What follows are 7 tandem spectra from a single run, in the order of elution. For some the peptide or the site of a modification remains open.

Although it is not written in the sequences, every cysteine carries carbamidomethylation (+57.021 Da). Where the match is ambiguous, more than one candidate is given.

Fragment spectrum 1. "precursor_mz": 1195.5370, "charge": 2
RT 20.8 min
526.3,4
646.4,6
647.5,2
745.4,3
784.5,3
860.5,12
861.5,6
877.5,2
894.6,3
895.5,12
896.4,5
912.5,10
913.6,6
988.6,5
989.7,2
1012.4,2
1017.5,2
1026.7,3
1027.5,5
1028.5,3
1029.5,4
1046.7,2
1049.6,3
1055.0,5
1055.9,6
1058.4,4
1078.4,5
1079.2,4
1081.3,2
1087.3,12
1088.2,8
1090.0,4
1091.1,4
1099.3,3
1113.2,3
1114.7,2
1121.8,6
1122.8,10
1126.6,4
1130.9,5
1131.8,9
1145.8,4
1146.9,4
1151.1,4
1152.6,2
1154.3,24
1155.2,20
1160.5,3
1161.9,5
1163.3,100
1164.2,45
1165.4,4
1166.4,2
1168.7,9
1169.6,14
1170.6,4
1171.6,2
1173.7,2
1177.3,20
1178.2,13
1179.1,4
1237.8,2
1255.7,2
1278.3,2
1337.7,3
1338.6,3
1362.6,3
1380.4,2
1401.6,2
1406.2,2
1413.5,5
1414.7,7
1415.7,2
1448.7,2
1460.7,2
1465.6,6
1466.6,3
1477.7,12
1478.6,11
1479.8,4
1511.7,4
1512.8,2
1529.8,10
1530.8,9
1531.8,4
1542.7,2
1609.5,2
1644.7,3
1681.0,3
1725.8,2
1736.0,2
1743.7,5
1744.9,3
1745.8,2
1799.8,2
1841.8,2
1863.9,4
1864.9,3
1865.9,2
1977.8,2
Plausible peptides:
- SEGKEDVDKM[+15.9949]QVDQEEGGHQK selected as M+1 (prob. 0.99)
Elemental formula: C95H153N29O41S; Matched intensity: 26%; Bonds covered: 10 of 20
Matched peaks: 526.3: y5, 646.4: b6, 647.5: b6 isotope, 745.4: b7, 784.5: y7, 860.5: b8, 861.5: b8 isotope, 894.6: y8-H2O, 895.5: y8-NH3, 896.4: y8-NH3 isotope, 912.5: y8, 913.6: y8 isotope, 988.6: b9, 989.7: b9 isotope, 1027.5: y9, 1028.5: y9 isotope, 1087.3: y19++, 1126.6: y10, 1362.6: b12, 1460.7: b13-NH3, 1477.7: b13, 1478.6: b13 isotope, 1511.7: y13-H2O, 1529.8: y13, 1530.8: y13 isotope, 1644.7: y14, 1725.8: y15-H2O, 1863.9: b16, 1864.9: b16 isotope

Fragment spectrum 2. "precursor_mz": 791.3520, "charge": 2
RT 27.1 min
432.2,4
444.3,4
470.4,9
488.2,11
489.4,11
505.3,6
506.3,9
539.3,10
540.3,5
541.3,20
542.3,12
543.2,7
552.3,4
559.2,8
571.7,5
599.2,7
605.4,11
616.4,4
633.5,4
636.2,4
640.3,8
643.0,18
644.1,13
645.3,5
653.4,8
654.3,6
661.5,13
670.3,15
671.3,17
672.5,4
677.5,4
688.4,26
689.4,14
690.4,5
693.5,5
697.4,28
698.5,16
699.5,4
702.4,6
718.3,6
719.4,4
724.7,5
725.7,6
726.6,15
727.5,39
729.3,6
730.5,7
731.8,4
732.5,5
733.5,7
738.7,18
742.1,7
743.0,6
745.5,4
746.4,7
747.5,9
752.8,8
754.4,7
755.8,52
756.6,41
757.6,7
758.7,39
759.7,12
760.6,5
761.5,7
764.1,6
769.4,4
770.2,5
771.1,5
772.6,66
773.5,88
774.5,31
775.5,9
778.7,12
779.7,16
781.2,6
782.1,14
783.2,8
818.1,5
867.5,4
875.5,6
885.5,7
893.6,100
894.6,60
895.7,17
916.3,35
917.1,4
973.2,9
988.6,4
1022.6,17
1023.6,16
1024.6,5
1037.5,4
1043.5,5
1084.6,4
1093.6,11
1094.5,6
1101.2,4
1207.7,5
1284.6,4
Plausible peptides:
- EDENAEPVGTTYQK selected as M+1 (prob. 0.35)
- EDEN[+0.9840]AEPVGTTYQK (prob. 0.20)
- something unlisted (prob. 0.45)
Matched peaks (top candidate): 470.4: b4-H2O, 488.2: b4, 539.3: y4, 540.3: y4 isotope, 541.3: b5-H2O, 559.2: b5, 640.3: y5, 670.3: b6-H2O, 671.3: b6-NH3, 672.5: b6-NH3 isotope, 688.4: b6, 689.4: b6 isotope, 697.4: y6, 698.5: y6 isotope, 726.6: y13++, 782.1: parent-H2O++, 867.5: b8-NH3, 875.5: y8-H2O, 893.6: y8, 894.6: y8 isotope, 1022.6: y9, 1093.6: y10, 1094.5: y10 isotope, 1207.7: y11

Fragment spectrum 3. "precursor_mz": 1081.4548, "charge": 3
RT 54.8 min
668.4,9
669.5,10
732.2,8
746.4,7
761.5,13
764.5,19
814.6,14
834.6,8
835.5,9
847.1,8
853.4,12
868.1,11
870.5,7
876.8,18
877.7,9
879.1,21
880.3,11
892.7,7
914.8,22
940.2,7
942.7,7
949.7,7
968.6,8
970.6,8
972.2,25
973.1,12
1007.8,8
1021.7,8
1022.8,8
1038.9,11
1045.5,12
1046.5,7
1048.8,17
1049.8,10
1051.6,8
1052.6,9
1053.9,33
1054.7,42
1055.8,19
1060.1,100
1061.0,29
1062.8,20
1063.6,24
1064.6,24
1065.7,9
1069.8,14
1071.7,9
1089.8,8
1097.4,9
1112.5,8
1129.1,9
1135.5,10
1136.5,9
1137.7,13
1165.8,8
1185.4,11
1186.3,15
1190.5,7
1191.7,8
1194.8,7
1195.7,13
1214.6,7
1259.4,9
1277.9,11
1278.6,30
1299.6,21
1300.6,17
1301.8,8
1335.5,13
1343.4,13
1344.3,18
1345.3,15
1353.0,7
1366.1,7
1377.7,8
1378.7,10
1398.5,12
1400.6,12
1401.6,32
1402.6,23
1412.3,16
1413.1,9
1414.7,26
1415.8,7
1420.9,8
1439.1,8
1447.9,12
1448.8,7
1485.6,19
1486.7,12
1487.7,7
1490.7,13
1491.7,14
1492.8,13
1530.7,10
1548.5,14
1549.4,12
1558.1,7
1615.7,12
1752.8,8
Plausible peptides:
- M[+15.9949]TVAHMWFDN[+0.9840]QIHEADTTEDQSGATFDK (prob. 0.25)
- MTVAHM[+15.9949]WFDN[+0.9840]QIHEADTTEDQSGATFDK (prob. 0.15)
- M[+15.9949]TVAHMWFDNQ[+0.9840]IHEADTTEDQSGATFDK (prob. 0.15)
- something unlisted (prob. 0.45)
Matched peaks (top candidate): 746.4: b12++, 853.4: y8, 870.5: b14-H2O++, 968.6: y9, 1054.7: y19++, 1097.4: y10, 1135.5: b9, 1136.5: b9 isotope, 1185.4: y21++, 1195.7: b20++, 1259.4: b21++, 1278.6: y22++, 1299.6: y12, 1300.6: y12 isotope, 1344.3: y23++, 1378.7: b11, 1414.7: y13, 1415.8: y13 isotope, 1439.1: y25-H2O++, 1485.6: y14, 1486.7: y14 isotope, 1491.7: b12, 1492.8: b12 isotope, 1548.5: b27++ or y27++

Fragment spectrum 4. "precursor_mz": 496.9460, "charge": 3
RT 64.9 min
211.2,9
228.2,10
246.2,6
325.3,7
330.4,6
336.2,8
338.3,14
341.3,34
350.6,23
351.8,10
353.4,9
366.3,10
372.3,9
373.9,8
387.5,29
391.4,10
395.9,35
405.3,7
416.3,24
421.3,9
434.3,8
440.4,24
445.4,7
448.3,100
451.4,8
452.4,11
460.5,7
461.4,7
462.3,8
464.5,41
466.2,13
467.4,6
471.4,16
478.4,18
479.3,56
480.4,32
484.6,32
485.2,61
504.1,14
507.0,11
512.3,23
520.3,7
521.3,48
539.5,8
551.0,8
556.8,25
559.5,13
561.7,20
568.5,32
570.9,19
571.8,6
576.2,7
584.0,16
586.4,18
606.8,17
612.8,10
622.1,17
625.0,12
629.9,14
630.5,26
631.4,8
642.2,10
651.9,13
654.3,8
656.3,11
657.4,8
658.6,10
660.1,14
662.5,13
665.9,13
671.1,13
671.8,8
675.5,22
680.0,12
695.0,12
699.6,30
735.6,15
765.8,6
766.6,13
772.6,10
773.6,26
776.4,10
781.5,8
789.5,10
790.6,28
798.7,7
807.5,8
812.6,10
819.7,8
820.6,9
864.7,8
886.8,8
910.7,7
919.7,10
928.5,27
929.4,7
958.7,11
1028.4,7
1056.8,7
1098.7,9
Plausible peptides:
- KGWLTIN[+0.9840]NIGIMK (prob. 0.95)
Elemental formula: C68H113N17O18S; Matched intensity: 37%; Bonds covered: 8 of 12
Matched peaks: 338.3: y6++, 341.3: b6-H2O++, 350.6: b6++, 372.3: b3, 391.4: y3, 395.9: y7++, 448.3: y4, 452.4: y8++, 464.5: b8++, 485.2: b4, 521.3: b9++, 559.5: y10++, 568.5: b5-H2O, 586.4: b5, 675.5: y6, 699.6: b6, 790.6: y7, 910.7: b8-H2O, 928.5: b8, 929.4: b8 isotope, 1098.7: b10

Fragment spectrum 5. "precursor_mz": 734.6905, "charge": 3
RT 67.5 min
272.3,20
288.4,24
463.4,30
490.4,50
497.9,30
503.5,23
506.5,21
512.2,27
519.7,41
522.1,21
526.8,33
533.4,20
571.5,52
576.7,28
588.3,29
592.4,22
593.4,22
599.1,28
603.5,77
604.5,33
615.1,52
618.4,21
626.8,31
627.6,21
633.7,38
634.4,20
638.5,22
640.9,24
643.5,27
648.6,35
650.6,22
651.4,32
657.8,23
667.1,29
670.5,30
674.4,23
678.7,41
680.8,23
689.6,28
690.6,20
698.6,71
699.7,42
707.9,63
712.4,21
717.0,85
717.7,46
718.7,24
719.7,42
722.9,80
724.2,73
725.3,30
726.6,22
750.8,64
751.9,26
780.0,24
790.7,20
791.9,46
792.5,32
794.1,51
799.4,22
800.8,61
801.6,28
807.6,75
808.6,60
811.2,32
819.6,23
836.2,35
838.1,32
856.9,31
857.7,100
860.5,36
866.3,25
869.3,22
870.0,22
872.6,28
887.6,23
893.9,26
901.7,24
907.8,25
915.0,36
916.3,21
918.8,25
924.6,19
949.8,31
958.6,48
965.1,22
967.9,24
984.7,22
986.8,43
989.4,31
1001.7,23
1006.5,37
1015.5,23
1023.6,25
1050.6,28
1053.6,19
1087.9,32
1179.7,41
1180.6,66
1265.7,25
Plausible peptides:
- LHDINAQ[+0.9840]MVEDQGFLDSLR (prob. 0.55)
- LHDIN[+0.9840]AQMVEDQGFLDSLR (prob. 0.35)
- something unlisted (prob. 0.10)
Matched peaks (top candidate): 288.4: y2, 490.4: y4, 503.5: b9-H2O++, 593.4: b5, 603.5: y5, 604.5: y5 isotope, 634.4: b11++, 689.6: b12-H2O++, 698.6: b12++, 800.8: b14++, 807.6: y7, 856.9: b15++, 924.6: b8, 1023.6: b9, 1050.6: y9, 1179.7: y10

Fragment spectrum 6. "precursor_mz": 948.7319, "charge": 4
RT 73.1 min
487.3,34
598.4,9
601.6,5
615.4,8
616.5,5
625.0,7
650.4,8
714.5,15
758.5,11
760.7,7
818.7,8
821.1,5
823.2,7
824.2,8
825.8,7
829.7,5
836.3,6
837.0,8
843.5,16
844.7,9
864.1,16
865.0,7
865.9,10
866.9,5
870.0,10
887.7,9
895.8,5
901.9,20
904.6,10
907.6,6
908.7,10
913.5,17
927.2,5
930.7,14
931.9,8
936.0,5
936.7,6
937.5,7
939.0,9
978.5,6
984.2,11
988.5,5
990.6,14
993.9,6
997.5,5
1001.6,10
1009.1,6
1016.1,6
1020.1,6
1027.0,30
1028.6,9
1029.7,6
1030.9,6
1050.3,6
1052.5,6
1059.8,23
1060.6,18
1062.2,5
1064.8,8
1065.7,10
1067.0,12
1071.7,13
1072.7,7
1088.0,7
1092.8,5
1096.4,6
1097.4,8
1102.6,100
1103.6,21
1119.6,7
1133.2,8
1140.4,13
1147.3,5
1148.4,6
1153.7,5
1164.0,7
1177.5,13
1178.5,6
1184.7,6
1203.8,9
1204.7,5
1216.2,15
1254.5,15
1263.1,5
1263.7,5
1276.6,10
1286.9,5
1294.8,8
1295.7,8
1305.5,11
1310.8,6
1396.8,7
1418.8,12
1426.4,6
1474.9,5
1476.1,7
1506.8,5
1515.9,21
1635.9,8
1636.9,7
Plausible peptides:
- FTKPELDACDVPEKYPQLFQVTLDIEVQPQDK selected as M+1 (prob. 0.45)
- FTKPELDACDVPEKYPQ[+0.9840]LFQVTLDIEVQPQDK (prob. 0.30)
- FTKPELDACDVPEKYPQLFQ[+0.9840]VTLDIEVQPQDK (prob. 0.10)
- something unlisted (prob. 0.15)
Matched peaks (top candidate): 487.3: y4, 598.4: y5-NH3, 615.4: y5, 714.5: y6, 843.5: y7, 844.7: y7 isotope, 870.0: b22+++, 990.6: y17-H2O++, 1059.8: b27+++, 1067.0: b18++, 1071.7: y9, 1072.7: y9 isotope, 1102.6: b28+++, 1140.4: b19++, 1177.5: b10 or b30+++, 1184.7: y10, 1276.6: b11

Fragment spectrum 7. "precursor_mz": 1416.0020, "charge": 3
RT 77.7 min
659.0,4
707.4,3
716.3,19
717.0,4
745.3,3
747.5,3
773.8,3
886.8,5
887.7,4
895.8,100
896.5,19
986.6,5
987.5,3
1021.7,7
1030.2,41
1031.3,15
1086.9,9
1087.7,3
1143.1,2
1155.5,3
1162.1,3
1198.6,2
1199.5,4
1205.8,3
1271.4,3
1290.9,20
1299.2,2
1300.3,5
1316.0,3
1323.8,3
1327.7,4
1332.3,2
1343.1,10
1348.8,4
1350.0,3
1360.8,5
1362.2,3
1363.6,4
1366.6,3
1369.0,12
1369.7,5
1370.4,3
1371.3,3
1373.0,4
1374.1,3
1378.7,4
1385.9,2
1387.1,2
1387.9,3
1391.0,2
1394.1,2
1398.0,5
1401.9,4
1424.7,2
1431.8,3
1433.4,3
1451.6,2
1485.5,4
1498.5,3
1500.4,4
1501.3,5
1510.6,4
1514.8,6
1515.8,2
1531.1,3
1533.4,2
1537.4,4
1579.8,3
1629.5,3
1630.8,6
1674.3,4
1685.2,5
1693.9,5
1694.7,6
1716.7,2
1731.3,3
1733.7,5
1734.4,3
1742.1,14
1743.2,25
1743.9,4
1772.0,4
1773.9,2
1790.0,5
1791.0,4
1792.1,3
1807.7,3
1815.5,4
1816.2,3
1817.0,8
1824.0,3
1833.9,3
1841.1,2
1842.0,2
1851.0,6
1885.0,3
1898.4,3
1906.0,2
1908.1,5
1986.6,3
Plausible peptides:
- SNTGGQAFPQCVFDHWQILPGDPFDN[+0.9840]SSRPSQVVAETR (prob. 0.70)
- SNTGGQAFPQCVFDHWQILPGDPFDNSSRPSQVVAETR selected as M+1 (prob. 0.05)
- SNTGGQAFPQCVFDHWQILPGDPFDNSSRPSQ[+0.9840]VVAETR (prob. 0.05)
- something unlisted (prob. 0.20)
Matched peaks (top candidate): 716.3: y13++, 745.3: b8-H2O, 895.8: y16++, 986.6: y9, 987.5: y9 isotope, 1030.2: y19++, 1086.9: y20++ or y28+++, 1343.1: y36-H2O+++, 1369.0: y24++, 1431.8: y13, 1742.1: y30++, 1906.0: y17

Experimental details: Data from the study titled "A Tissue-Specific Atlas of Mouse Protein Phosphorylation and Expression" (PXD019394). The biological material was derived from Mus musculus. Recorded for this sample: run type: fraction series; material: brain; extract: whole proteome, in-gel tryptic digest; fraction: 5. The peptides come from proteins digested with trypsin. The fragmentation method was CID, and the measurements were made on LTQ Orbitrap. Fragments were measured at unit resolution, so match them within 0.5 m/z.